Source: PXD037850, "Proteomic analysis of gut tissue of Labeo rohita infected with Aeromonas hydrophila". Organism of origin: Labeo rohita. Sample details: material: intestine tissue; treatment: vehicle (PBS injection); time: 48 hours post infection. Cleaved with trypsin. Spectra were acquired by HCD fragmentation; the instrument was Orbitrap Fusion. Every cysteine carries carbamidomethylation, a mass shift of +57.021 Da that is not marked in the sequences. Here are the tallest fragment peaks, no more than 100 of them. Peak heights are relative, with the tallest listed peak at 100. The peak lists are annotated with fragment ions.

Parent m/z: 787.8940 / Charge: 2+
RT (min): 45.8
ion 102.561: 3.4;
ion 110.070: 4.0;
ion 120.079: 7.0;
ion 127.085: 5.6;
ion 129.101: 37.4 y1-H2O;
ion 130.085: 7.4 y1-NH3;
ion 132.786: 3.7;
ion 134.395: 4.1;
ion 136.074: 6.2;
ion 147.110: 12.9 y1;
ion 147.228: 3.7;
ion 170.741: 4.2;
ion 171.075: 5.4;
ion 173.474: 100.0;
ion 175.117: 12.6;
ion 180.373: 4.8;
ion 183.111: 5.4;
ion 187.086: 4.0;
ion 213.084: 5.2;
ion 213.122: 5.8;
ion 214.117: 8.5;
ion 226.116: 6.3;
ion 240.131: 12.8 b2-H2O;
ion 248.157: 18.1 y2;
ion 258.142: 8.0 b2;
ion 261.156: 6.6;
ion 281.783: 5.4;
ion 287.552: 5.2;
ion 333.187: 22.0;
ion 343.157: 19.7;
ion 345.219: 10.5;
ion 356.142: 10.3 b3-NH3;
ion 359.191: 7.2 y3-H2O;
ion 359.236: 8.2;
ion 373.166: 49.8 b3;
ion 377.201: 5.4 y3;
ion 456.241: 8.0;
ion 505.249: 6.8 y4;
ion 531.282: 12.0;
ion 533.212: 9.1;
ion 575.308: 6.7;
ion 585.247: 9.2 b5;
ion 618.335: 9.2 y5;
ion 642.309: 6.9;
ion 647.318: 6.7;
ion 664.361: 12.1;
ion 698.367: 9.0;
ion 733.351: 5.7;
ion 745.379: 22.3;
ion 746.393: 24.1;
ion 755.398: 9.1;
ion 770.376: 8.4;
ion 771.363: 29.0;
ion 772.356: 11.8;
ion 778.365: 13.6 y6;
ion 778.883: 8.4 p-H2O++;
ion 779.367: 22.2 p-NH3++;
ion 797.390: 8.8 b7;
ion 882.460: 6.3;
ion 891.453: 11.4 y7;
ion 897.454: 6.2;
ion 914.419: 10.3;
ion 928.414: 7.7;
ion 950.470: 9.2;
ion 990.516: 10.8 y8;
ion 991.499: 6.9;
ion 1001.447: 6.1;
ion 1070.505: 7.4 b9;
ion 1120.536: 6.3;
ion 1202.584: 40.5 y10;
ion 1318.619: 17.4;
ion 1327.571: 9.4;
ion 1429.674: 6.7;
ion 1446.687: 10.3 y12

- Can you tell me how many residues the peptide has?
  Its length is 13 residues.

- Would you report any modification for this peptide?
  No, none to report.

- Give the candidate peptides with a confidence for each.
  KEDPDVLCLQETK [99%]

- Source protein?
  DNA-(Apurinic or apyrimidinic site) endonuclease (H4Q32_021898, A0ABQ8MRV7), residues 79 to 91.

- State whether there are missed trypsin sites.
  1, on the C-terminal side of K1.

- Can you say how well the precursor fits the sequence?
  Against the calculated m/z of 787.8902, the error is +4.9 ppm.